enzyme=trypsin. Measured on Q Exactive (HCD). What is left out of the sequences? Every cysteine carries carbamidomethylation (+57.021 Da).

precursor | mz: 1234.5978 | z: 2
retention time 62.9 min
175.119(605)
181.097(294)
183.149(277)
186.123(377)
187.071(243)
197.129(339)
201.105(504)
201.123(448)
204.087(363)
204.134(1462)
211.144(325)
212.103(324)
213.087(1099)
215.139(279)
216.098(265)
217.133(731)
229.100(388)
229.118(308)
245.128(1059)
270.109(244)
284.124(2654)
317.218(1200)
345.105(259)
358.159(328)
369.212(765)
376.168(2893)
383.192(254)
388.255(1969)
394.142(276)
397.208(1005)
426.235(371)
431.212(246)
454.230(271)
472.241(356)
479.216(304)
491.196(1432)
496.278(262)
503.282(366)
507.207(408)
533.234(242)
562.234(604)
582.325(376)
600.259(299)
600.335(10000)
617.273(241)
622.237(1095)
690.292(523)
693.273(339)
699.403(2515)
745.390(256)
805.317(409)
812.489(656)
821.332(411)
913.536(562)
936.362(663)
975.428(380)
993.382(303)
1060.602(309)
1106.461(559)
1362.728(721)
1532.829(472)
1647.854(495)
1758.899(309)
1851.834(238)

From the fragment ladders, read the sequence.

The precursor, m/z 1234.5978 with charge state 2+, has neutral mass 2467.181 Da.

y series from the C-terminal end, starting value H2O + H+ (19.018):
y2 204.134: +185.116 = a gap that fits G + K (order open)
y3 317.218: +113.084 = L/I
y4 388.255: +71.037 = A
y5 503.282: +115.027 = D
y6 600.335: +97.053 = P
y7 699.403: +99.068 = V
y8 812.489: +113.086 = L/I
y9 913.536: +101.047 = T
y10 1060.602: +147.066 = F
y? 1362.728: +302.126 = a gap of unknown composition
y? 1532.829: +170.101 = a gap that fits A + V, or G + L/I (order open)
y? 1647.854: +115.025 = D
Spacing between the final y ion and MH+: 820.33 = a gap of unknown composition

Beginning at a proton (1.007), read the b ions from the N-terminus:
b2 229.100: +228.093 = a gap that fits D + L/I, or E + V, or M + P, or N + N (order open)
b3 376.168: +147.068 = F
b4 507.207: +131.039 = M
b5 622.237: +115.030 = D
b6 693.273: +71.036 = A
b7 821.332: +128.059 = Q
b8 936.362: +115.030 = D
b9 993.382: +57.020 = G
b10 1106.461: +113.079 = L/I

Result: <gap 228.093>FMDAQDGL<gap 302.126>FTLVPDAL<gap 185.116>, incomplete where a mass is shown. Read L as L or I.

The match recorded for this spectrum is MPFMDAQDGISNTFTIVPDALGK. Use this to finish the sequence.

228.093: MP, 228.093 by calculation
302.126: SNT, 302.123 by calculation
185.116: GK, 185.116 by calculation
Total: 2467.176 Da calculated, 2467.181 Da from the precursor.

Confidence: 0.99
Assignments: 186.123 is y2-H2O, 187.071 is DA internal, 197.129 is VP internal, 201.105 is a2, 201.123 is IS internal, 204.134 is y2, 213.087 is PD internal, 215.139 is TI internal, 216.098 is NT internal, 217.133 is PF-CO internal, 229.100 is b2, 245.128 is PF internal, 284.124 is PDA internal, 317.218 is y3, 358.159 is b3-H2O, 376.168 is b3, 383.192 is VPDA internal, 388.255 is y4, 394.142 is FMD internal, 397.208 is PDAL internal, 454.230 is PDALG internal, 479.216 is a4, 491.196 is PFMD internal, 503.282 is y5, 507.207 is b4, 562.234 is PFMDA internal, 582.325 is y6-H2O, 600.335 is y6, 622.237 is b5, 690.292 is PFMDAQ internal, 693.273 is b6, 699.403 is y7, 812.489 is y8, 821.332 is b7, 913.536 is y9, 936.362 is b8, 993.382 is b9, 1060.602 is y10, 1106.461 is b10, 1362.728 is y13, 1532.829 is y15, 1647.854 is y16, 1758.899 is y17-NH3, 1851.834 is b17-NH3